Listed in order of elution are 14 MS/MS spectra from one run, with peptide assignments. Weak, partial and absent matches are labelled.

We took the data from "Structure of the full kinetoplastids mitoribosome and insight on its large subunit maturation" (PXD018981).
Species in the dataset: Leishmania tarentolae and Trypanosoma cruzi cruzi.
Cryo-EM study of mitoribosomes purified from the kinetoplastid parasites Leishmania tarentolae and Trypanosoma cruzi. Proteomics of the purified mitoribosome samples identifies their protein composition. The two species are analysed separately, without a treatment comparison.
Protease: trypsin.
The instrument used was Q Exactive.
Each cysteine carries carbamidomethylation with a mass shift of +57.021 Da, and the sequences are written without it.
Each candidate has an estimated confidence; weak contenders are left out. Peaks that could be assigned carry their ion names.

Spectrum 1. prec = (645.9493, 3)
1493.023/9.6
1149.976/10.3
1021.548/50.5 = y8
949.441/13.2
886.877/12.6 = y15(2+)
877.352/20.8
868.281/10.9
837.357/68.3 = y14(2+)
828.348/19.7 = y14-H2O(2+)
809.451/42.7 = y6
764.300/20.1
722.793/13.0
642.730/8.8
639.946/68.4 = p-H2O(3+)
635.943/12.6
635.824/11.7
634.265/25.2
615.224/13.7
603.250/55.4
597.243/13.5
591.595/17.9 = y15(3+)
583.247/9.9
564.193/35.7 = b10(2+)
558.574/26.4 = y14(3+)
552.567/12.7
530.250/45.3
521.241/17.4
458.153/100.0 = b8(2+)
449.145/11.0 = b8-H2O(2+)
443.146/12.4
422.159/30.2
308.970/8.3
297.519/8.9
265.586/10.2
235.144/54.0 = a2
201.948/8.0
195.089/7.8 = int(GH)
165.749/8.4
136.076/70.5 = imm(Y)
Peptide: YVGHSMSDPDSQYRKK with a calcium ion in place of two protons (+37.947 Da) (unlocalised)
Confidence: about even, 40%

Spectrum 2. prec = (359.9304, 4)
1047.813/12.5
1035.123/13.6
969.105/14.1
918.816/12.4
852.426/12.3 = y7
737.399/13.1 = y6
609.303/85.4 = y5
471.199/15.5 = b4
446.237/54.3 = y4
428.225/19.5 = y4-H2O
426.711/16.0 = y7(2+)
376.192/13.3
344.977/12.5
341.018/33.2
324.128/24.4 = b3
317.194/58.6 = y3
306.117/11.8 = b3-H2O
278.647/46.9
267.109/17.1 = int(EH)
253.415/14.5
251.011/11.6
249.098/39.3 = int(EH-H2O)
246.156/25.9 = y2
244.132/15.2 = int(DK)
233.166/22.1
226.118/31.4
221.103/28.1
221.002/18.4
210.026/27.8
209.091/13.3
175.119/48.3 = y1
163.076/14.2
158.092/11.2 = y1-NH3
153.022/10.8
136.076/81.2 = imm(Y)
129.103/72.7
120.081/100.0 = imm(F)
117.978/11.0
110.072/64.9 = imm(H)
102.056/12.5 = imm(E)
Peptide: GEHFLDKYEAAR isolated at M+1
Confidence: almost certain, 99%

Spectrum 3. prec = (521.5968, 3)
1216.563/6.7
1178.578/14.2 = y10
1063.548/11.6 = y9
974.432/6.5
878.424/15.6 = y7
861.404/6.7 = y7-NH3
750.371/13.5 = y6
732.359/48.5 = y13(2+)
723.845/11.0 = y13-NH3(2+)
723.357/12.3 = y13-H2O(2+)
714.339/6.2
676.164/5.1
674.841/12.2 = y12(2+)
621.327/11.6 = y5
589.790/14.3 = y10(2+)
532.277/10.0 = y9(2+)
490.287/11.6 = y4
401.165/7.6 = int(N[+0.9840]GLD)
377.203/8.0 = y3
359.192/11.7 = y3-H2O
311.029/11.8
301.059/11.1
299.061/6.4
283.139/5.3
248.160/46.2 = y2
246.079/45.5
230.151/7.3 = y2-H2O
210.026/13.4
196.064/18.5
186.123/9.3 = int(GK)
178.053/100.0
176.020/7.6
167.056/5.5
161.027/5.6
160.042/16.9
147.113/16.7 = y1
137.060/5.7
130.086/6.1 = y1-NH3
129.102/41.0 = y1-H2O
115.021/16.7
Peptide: VN[+0.9840]GLDGKQEMLETK
Confidence: highly likely, 90%

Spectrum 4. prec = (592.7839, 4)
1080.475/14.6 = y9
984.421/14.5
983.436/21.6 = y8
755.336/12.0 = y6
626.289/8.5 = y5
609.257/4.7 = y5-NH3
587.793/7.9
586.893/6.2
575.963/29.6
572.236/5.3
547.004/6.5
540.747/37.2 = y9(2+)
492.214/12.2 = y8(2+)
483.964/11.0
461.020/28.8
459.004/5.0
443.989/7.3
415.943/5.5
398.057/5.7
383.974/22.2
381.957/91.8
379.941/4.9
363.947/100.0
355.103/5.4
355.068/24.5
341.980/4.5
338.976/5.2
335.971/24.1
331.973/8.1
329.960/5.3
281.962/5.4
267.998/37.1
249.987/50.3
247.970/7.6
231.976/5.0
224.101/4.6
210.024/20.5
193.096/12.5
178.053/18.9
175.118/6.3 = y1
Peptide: GGPGSPVKGPGYYAPPMEGEHQR
Confidence: about even, 60%

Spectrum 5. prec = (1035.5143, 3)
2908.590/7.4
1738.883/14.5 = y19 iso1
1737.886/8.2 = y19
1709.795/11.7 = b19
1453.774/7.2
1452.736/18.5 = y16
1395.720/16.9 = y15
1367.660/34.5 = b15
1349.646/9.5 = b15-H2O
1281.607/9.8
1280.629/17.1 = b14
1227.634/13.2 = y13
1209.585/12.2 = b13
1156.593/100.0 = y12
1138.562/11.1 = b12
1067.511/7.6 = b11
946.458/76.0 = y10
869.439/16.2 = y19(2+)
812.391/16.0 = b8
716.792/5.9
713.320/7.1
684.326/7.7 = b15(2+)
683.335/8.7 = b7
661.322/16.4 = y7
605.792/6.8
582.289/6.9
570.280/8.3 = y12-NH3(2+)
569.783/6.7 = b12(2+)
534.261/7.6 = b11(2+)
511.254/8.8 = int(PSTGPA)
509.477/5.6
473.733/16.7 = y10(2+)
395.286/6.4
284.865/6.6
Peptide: AAPSRAEEPSAAAASPSTGPAAPIPTSPSTSGGR
Confidence: highly likely, 90%

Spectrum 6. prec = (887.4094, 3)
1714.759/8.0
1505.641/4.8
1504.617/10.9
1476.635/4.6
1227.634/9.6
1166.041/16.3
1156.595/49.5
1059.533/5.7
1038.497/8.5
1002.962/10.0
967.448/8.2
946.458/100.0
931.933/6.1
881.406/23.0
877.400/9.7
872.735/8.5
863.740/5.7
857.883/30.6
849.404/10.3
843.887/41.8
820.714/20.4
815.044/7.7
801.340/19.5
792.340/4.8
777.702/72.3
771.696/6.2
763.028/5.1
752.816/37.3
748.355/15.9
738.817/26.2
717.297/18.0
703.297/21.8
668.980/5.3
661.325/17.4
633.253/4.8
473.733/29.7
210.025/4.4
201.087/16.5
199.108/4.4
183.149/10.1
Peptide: unknown

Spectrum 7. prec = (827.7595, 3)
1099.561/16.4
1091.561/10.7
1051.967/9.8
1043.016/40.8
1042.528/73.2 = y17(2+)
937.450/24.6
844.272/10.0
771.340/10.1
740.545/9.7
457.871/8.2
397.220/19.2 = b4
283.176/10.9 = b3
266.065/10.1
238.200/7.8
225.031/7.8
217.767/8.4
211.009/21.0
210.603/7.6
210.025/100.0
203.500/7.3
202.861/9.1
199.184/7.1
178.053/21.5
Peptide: GPKNPIPINRFNVFDAMQHER isolated at M+1
Confidence: about even, 60%

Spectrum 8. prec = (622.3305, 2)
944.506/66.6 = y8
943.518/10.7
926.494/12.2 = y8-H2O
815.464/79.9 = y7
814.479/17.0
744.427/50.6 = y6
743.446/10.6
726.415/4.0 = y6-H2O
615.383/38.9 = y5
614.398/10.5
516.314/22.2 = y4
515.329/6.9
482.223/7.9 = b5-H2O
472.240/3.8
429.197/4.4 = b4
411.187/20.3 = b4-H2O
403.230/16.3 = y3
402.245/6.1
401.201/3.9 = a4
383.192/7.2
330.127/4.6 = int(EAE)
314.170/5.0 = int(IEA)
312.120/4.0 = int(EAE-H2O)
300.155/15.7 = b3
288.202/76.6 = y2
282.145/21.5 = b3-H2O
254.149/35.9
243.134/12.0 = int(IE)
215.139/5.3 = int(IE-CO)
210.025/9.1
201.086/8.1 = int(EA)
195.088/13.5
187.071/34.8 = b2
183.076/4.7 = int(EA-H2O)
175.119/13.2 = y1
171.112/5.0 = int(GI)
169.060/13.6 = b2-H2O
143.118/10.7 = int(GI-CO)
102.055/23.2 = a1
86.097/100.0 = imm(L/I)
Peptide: EGIEAEVIN[+0.9840]LR
Confidence: almost certain, 99%

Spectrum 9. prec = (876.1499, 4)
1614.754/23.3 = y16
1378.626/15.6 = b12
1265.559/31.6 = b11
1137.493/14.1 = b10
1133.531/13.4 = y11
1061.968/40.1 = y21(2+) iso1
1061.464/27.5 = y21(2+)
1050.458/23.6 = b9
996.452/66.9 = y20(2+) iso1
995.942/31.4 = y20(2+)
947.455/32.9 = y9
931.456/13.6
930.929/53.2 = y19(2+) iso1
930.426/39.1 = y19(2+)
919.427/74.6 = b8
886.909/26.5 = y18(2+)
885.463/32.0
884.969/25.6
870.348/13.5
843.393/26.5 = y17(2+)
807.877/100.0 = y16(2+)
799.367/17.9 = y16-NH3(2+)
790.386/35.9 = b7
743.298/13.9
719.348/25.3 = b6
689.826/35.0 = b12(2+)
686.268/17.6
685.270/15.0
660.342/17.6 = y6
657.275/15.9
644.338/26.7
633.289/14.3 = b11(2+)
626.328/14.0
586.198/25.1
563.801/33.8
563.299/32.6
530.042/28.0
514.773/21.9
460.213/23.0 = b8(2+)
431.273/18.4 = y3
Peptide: RYEQAAAEMSQLMMSSAPANAQADSAEGGDQRK isolated at M+2
Confidence: almost certain, 99%
Protein: Uncharacterized protein (C3747_24g327, A0A2V2X812); Residues: 336-368

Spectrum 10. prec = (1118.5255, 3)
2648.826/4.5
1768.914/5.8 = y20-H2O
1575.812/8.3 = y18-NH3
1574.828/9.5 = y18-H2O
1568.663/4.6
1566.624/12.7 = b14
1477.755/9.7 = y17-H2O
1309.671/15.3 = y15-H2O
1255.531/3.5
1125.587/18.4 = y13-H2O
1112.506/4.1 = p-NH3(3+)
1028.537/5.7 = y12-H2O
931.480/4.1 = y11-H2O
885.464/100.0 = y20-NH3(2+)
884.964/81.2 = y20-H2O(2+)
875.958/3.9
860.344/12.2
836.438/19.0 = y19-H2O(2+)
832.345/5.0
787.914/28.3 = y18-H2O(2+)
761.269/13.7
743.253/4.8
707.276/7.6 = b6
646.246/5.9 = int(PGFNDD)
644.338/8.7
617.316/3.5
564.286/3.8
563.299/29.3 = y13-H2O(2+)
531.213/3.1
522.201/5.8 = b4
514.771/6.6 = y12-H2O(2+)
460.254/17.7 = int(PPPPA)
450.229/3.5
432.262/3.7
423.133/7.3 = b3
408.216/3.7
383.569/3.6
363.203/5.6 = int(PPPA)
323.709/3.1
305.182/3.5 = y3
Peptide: CDFVGQPGFNDDDVPPPPAPSPPSSAASAAVSAK isolated at M+1
Confidence: about even, 60%

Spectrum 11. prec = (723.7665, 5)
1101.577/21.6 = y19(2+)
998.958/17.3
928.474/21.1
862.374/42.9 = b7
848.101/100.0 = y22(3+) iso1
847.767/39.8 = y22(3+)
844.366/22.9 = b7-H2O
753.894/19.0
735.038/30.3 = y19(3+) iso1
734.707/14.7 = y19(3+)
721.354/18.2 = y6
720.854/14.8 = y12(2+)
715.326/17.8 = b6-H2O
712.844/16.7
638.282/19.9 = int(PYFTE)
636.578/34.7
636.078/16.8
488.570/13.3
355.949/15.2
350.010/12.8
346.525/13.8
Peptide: SHPYFTEPLPELPHLNATKPVVYTCGTMKER isolated at M+2
Confidence: about even, 60%

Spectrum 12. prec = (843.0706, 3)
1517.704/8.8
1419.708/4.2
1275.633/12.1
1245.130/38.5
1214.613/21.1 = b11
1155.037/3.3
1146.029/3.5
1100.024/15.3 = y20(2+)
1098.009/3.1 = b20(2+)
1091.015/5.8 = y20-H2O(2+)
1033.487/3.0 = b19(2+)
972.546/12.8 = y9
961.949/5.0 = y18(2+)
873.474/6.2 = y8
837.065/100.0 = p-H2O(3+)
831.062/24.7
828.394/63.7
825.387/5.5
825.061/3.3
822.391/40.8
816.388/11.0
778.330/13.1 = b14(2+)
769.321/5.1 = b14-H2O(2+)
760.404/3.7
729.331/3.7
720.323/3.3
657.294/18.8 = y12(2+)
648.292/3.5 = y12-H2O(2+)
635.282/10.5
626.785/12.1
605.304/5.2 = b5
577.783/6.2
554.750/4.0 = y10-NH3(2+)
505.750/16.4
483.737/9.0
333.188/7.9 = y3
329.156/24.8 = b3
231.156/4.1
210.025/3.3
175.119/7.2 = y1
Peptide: RGDYIPGLQVDGMDVLAVQEGTR + a calcium ion in place of two protons (+37.947 Da) (site open)
Confidence: about even, 40%

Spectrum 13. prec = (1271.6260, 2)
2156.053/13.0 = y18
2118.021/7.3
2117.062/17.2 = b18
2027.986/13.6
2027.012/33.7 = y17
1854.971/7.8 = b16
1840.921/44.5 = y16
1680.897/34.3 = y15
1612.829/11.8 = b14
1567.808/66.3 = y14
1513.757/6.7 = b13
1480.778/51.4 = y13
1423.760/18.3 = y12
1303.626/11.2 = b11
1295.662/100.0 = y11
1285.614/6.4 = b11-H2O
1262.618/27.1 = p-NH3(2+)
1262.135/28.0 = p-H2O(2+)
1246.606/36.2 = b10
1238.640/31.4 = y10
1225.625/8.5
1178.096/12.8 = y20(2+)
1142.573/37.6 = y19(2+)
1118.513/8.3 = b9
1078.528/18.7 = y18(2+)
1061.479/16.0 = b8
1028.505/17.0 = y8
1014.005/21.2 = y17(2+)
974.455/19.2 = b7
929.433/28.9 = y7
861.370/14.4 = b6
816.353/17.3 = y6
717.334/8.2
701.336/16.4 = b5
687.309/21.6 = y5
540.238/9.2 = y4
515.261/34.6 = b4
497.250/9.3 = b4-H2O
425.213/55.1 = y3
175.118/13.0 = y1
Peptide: WAKEWCLSGKGPIVLEFDSYR isolated at M+1
Confidence: highly likely, 90%

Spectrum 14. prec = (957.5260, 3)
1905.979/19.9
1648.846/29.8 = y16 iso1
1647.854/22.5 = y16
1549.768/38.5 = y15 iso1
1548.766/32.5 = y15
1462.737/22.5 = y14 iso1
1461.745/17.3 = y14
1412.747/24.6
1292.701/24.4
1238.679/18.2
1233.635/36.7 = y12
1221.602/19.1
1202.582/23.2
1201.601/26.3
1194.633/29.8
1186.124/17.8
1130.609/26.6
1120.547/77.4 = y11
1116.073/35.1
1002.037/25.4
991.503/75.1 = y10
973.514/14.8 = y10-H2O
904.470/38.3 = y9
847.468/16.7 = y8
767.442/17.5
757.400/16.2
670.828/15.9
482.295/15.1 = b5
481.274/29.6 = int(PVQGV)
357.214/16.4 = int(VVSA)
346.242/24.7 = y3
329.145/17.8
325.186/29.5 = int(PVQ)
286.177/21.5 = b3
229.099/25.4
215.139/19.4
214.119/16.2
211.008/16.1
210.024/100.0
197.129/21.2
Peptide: LATPVQGVVVSAVVSDLLESGADVSEAKK isolated at M+2
Confidence: more likely than not, 65%
Lower-ranked matches: LATPVQ[+0.9840]GVVVSAVVSDLLESGADVSEAKK isolated at M+1 (less likely, 20%)